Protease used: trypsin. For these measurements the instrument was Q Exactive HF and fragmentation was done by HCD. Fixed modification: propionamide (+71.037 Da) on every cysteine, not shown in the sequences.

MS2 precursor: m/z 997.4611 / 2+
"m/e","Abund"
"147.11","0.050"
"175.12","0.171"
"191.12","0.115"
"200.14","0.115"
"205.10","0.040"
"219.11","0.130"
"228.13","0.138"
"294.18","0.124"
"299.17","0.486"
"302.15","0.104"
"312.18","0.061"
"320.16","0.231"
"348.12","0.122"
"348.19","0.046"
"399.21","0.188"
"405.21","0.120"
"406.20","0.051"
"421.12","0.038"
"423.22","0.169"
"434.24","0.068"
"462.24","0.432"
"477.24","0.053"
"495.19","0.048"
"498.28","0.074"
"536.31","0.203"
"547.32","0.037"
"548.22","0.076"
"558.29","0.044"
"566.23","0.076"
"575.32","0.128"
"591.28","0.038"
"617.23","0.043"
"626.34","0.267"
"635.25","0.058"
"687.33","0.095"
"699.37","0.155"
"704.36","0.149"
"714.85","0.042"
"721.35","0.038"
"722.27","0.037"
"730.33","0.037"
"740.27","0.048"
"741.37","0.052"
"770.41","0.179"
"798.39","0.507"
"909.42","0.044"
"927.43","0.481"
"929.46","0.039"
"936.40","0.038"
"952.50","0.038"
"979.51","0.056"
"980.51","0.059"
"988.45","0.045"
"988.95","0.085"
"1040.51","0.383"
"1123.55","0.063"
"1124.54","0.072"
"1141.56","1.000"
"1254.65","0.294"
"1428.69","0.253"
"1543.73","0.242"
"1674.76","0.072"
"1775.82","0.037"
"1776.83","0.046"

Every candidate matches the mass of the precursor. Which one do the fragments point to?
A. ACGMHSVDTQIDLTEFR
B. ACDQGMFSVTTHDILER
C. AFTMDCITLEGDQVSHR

Select C (AFTMDCITLEGDQVSHR).

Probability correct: 99%
Annotation: 175.12: y1 | 191.12: a2 | 200.14: int. QV-CO | 219.11: b2 | 228.13: int. QV | 302.15: b3-H2O | 312.18: y2 | 320.16: b3 | 348.12: int. TMD | 399.21: y3 | 421.12: int. MDC | 495.19: int. FTMD | 498.28: y4 | 548.22: b5-H2O | 566.23: b5 | 626.34: y5 | 714.85: y12^2 | 722.27: b6-H2O | 740.27: b6 | 741.37: y6 | 798.39: y7 | 909.42: y8-H2O | 927.43: y8 | 936.40: b8-H2O | 988.45: precursor-H2O^2 | 988.95: precursor-NH3^2 | 1040.51: y9 | 1123.55: y10-H2O | 1124.54: y10-NH3 | 1141.56: y10 | 1254.65: y11 | 1428.69: y12 | 1543.73: y13 | 1674.76: y14 | 1775.82: y15 | 1776.83: y15 13C